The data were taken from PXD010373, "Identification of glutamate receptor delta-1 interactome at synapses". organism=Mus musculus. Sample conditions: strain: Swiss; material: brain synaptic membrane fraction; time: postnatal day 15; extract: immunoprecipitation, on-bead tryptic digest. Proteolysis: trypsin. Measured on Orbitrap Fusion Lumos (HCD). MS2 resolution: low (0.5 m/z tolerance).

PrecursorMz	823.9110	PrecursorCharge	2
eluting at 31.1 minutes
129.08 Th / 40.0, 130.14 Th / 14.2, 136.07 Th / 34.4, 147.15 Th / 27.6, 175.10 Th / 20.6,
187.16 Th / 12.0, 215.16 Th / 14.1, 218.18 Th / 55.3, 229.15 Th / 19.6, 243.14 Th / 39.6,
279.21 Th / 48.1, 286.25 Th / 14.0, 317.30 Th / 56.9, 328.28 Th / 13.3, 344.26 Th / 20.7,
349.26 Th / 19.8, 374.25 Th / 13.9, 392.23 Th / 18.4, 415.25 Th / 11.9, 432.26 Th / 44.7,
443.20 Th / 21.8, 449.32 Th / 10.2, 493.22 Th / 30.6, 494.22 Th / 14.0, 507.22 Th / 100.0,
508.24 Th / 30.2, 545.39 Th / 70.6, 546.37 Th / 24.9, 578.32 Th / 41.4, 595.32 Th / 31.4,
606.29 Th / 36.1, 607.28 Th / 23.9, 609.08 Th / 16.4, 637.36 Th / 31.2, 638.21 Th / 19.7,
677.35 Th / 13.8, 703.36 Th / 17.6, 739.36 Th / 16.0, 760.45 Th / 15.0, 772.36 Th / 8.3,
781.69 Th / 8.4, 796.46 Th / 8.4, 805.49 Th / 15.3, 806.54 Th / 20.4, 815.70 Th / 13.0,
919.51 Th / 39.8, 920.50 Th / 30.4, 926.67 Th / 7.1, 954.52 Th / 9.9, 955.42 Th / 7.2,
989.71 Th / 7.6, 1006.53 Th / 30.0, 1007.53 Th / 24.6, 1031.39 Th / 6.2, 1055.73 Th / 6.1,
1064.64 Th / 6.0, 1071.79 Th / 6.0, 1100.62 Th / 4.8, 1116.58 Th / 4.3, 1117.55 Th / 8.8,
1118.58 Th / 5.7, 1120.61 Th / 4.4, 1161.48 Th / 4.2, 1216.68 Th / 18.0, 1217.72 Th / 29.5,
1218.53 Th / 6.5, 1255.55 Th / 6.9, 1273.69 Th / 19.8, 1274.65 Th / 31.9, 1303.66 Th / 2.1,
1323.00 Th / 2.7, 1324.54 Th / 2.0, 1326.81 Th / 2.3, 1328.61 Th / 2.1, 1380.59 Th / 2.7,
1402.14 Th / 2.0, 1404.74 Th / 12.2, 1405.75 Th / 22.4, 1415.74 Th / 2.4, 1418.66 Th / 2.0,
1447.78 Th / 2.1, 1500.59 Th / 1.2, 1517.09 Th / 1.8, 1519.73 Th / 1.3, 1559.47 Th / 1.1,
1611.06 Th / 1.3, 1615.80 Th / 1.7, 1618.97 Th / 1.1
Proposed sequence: NQMGPISPGKPMFSR
Confidence: very strong, 98%
Other contenders: none close
Calculated monoisotopic mass: 1645.8069 Da; Mass error: +0.4 ppm; Explained intensity: 22%; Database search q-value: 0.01; Protein match: Constitutive coactivator of PPAR-gamma-like protein 2 (Fam120c, Q8C3F2); Residues: 430-444; Species: Mus musculus; Residues whose order the peaks leave open: N1-Q2, P5-I6, P8-K10, P11-S14
Peak annotations: 175.10 is y1; 637.36 is y5; 919.51 is y8; 1006.53 is y9; 1216.68 is y11; 609.08 is y11^2; 1273.69 is y12; 1404.74 is y13; 703.36 is y13^2; 243.14 is b2; 374.25 is b3; 392.23 is y3-NH3; 805.49 is y7-NH3; 989.71 is y9-NH3; 1255.55 is y12-H2O; 215.16 is a2; 1007.53 is y9 13C